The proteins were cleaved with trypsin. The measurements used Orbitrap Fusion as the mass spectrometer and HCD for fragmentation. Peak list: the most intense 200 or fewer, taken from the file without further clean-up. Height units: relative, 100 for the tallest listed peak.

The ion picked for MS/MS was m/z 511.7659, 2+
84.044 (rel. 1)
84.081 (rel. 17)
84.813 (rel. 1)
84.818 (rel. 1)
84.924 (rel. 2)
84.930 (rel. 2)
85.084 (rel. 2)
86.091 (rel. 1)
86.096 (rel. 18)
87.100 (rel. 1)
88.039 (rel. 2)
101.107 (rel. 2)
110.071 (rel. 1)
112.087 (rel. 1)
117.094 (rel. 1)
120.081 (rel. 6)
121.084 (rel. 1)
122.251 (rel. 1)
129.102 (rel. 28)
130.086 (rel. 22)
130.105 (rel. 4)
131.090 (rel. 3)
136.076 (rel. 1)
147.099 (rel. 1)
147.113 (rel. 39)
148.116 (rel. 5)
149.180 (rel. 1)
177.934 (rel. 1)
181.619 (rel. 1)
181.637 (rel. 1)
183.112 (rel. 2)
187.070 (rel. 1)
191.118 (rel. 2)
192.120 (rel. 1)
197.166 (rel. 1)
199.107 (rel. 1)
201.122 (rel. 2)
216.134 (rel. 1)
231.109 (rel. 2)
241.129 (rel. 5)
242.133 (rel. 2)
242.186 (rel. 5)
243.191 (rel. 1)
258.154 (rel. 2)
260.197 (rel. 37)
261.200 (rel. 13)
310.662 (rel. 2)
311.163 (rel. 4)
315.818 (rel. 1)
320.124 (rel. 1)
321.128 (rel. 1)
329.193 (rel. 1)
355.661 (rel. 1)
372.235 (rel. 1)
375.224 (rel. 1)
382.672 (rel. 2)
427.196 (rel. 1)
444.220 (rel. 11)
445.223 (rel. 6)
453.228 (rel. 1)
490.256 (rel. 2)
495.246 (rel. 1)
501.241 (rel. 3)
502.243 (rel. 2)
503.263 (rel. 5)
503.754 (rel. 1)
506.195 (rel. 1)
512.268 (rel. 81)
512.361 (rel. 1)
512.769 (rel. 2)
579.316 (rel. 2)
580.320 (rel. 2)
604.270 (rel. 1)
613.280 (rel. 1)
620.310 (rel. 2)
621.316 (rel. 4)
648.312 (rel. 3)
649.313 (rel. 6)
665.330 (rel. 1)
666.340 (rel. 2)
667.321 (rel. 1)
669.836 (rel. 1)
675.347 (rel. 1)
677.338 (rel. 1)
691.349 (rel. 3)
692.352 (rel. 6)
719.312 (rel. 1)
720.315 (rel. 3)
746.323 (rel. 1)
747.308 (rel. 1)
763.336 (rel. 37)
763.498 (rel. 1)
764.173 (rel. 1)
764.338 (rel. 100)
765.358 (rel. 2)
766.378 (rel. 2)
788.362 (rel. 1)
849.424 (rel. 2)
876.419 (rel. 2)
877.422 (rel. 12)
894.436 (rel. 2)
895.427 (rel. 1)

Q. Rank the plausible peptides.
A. TRADGFDLK (confidence 0.99)

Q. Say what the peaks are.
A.
147.113	y1
763.336	b7
260.197	y2
129.102	y1-H2O
130.086	y1-NH3
86.096	Imm-L/I
84.081	Imm-K-NH3
261.200	y2 isotope
444.220	b4
120.081	Imm-F
445.223	b4 isotope
242.186	y2-H2O
241.129	b2-NH3
148.116	y1 isotope
130.105	y1-H2O isotope
648.312	b6
131.090	y1-NH3 isotope
501.241	b5
876.419	b8
620.310	a6
88.039	Imm-D
101.107	Imm-K
258.154	b2
242.133	b2-NH3 isotope
579.316	y5
87.100	Imm-L/I isotope
320.124	int. DGF
375.224	y3
243.191	y2-H2O isotope
121.084	Imm-F isotope
427.196	b4-NH3
112.087	Imm-R-NH3
329.193	b3
187.070	int. AD

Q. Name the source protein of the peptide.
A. Glycine dehydrogenase (decarboxylating) 1, mitochondrial (GLDP1, Q94B78), residues 255 to 263 (not unique: other genes encoding it, 6).